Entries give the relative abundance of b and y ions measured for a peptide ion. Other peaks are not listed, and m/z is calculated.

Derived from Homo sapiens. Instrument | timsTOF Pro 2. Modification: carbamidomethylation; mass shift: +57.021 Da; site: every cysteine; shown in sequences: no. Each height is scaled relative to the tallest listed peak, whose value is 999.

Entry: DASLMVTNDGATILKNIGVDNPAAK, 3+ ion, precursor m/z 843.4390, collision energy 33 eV
274.103	453	b3
386.240	344	y4
387.187	395	b4
518.228	546	b5
617.296	999	b6
620.356	378	y12 2+
676.898	621	y13 2+
714.378	185	y7
718.344	714	b7
771.400	445	y8
791.452	411	y16 2+
822.917	479	b16 2+
848.965	630	y17 2+
879.459	378	b17 2+
884.484	437	y9
905.987	722	y18 2+
947.414	243	b9
956.510	814	y19 2+
957.504	336	b19 2+
998.527	193	y10
1004.435	520	b10
1006.045	705	y20 2+
1071.565	756	y21 2+
1072.039	495	b21 2+
1126.621	235	y11
1128.107	84	y22 2+

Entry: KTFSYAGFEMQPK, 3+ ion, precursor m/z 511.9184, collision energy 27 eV
244.166	343	y2
349.679	380	b6 2+
377.218	375	b3
464.250	463	b4
503.265	968	y4
627.314	786	b5
632.307	999	y5
698.351	338	b6
755.372	213	b7
779.376	453	y6
836.397	833	y7
902.441	250	b8
907.434	370	y8
1031.483	224	b9

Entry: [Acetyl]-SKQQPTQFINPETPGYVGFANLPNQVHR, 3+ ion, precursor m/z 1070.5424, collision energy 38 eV
514.262	930	b4
524.786	999	y9 2+
626.831	735	y11 2+
750.401	562	y6
819.910	287	b14 2+
977.528	356	y8
1100.573	138	b9
1214.616	413	b10
1351.723	126	y12

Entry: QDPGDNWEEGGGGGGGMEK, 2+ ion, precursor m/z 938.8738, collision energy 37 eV
244.093	974	b2
398.167	125	b4
464.217	599	y4
513.194	587	b5
578.260	462	y6
627.237	400	b6
635.282	587	y7
692.303	787	y8
749.325	874	y9
806.346	162	y10
813.316	312	b7
935.389	999	y11
942.359	275	b8
1064.431	537	y12
1185.444	287	b11
1250.511	475	y13
1299.487	362	b13
1364.554	262	y14
1470.552	500	b16
1633.655	450	y17

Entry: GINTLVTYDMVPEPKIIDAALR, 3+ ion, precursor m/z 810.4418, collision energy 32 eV
285.156	94	b3
386.203	239	b4
430.277	94	y4
498.814	751	y9 2+
499.287	999	b5
545.304	282	y5
598.356	324	b6
611.861	410	y11 2+
699.404	196	b7
784.429	572	y14 2+
862.467	188	b8
865.961	427	y15 2+
886.469	487	b16 2+
916.485	435	y16 2+
966.019	546	y17 2+
996.620	350	y9
1022.561	589	y18 2+
1073.085	435	y19 2+
1108.534	307	b10
1130.106	410	y20 2+

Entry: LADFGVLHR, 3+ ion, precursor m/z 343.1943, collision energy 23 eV
291.180	421	y5 2+
300.155	358	b3
312.178	338	y2
364.714	475	y6 2+
422.227	343	y7 2+
425.262	676	y3
457.746	274	y8 2+
504.245	122	b5
524.330	362	y4
581.352	896	y5
728.420	999	y6
843.447	274	y7

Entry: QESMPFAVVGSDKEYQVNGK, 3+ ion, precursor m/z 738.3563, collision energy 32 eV
417.246	190	y4
476.181	680	b4
483.256	353	y8 2+
612.796	680	y11 2+
662.331	603	y12 2+
708.367	336	y6
711.865	525	y13 2+
720.302	603	b6
747.383	258	y14 2+
791.339	422	b7
820.918	801	y15 2+
837.410	500	y7
869.444	999	y16 2+
934.964	517	y17 2+
965.505	586	y8
978.480	448	y18 2+
989.476	388	b9
1043.001	190	y19 2+
1224.585	198	y11
1323.654	310	y12

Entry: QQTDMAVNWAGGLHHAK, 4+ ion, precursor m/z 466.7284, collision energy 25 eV
257.124	218	b2
355.209	260	y3
358.172	81	b3
360.201	193	y7 2+
395.720	246	y8 2+
473.199	211	b4
488.759	310	y9 2+
492.268	204	y4
545.781	225	y10 2+
595.315	383	y11 2+
604.240	137	b5
630.833	285	y12 2+
662.373	373	y6
675.277	334	b6
719.395	999	y7
774.345	169	b7
790.432	475	y8
888.388	116	b8
976.511	165	y9

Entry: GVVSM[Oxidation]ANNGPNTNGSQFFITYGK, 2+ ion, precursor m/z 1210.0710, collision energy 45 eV
468.245	999	y4
561.270	494	b6
581.329	505	y5
728.398	415	y6
1147.578	415	y10

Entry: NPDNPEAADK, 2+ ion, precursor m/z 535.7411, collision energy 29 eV
262.140	349	y2
327.130	686	b3
404.214	999	y4
441.173	927	b4
533.257	156	y5
630.309	722	y6
667.268	493	b6
744.352	722	y7
859.379	554	y8
924.369	734	b9

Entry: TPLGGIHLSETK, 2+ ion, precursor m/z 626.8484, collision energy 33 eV
248.160	353	y2
312.192	346	b3
369.213	599	b4
377.203	300	y3
426.235	420	b5
464.235	753	y4
539.319	519	b6
577.319	80	y5
676.378	426	b7
714.378	586	y6
789.462	300	b8
827.462	286	y7
876.494	420	b9
884.484	706	y8
941.505	999	y9
1005.536	193	b10
1054.589	866	y10
1106.584	333	b11
1151.642	240	y11